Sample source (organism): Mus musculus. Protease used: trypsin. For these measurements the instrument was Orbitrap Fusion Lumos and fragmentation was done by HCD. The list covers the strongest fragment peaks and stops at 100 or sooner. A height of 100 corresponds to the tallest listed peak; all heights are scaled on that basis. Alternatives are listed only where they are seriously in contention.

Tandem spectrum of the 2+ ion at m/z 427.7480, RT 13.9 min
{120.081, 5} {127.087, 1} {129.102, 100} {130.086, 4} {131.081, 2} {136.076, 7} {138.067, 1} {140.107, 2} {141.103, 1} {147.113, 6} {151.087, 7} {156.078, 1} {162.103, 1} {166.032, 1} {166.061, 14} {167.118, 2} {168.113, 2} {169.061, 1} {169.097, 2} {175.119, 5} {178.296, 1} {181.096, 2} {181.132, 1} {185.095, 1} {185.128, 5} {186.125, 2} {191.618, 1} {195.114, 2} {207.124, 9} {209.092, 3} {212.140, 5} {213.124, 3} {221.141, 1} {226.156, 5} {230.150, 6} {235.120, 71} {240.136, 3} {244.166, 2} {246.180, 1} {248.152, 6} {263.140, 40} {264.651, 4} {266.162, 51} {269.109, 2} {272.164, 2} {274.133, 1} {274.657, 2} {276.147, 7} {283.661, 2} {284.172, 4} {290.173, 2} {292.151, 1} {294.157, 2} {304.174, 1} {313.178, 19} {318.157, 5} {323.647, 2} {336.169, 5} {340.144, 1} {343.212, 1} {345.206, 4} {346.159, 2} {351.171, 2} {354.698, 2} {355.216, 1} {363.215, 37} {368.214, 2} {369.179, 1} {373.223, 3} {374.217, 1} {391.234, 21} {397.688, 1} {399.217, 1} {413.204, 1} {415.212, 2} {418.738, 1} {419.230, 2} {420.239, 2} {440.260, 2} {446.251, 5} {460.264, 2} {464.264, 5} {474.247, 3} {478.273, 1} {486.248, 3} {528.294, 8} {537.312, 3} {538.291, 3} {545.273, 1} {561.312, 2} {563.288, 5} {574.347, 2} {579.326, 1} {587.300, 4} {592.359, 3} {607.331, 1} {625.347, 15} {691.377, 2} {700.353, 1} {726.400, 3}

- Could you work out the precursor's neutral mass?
  853.481 Da, calculated as (m/z − 1.00728) × 2.

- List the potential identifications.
  KTPHKPF (99%)

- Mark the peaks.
  263.140 → y2
391.234 → y3
528.294 → y4
264.651 → y4^2+
625.347 → y5
313.178 → y5^2+
726.400 → y6
230.150 → b2
464.264 → b4
592.359 → b5
345.206 → b6^2+
373.223 → y3-H2O
354.698 → y6-H2O^2+
212.140 → b2-H2O
213.124 → b2-NH3
446.251 → b4-H2O
574.347 → b5-H2O
318.157 → int. TPH-H2O
336.169 → int. TPH
363.215 → int. PHK
120.081 → imm. F

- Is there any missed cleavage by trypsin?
  1, after K1.

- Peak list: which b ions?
  b2, b4, b5 and b6.

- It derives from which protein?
  Long-chain fatty acid transport protein 2 (Slc27a2, O35488), residues 65 to 71.

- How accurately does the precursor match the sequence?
  Theoretical m/z 427.7478; mass error +0.5 ppm.